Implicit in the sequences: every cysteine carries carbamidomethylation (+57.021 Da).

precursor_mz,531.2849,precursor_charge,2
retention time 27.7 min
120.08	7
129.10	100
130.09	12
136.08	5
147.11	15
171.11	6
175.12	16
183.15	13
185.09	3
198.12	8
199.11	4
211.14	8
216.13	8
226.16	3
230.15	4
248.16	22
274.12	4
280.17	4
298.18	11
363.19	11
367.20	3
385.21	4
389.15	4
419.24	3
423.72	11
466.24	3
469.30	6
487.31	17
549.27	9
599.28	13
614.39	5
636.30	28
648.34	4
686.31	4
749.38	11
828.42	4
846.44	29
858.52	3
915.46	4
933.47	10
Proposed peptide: KSPLSWDTK
Estimated probability: 99%
Modified residues: none
Chemical formula: C48H76N12O15
Monoisotopic mass: 1060.5553 Da
Error: -0.1 ppm
Observed mass: 1060.555 Da
Marked peaks:
120.08	7 = n/a
129.10	100 = y1-H2O
130.09	12 = y1-NH3
136.08	5 = n/a
147.11	15 = y1
171.11	6 = n/a
175.12	16 = n/a
183.15	13 = int(PL-CO)
185.09	3 = int(SP)
198.12	8 = b2-H2O
199.11	4 = b2-NH3
211.14	8 = int(PL)
216.13	8 = b2
226.16	3 = n/a
230.15	4 = y2-H2O
248.16	22 = y2
274.12	4 = int(SW)
280.17	4 = int(SPL-H2O)
298.18	11 = int(SPL)
363.19	11 = y3
367.20	3 = n/a
385.21	4 = int(SPLS)
389.15	4 = int(SWD)
419.24	3 = n/a
423.72	11 = y7²⁺
466.24	3 = n/a
469.30	6 = n/a
487.31	17 = n/a
549.27	9 = y4
599.28	13 = int(PLSWD)
614.39	5 = n/a
636.30	28 = y5
648.34	4 = n/a
686.31	4 = n/a
749.38	11 = y6
828.42	4 = y7-H2O
846.44	29 = y7
858.52	3 = n/a
915.46	4 = b8
933.47	10 = y8

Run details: Conditions of this sample: run type: standard. Which fragmentation method? HCD. Origin: chemical peptide synthesis.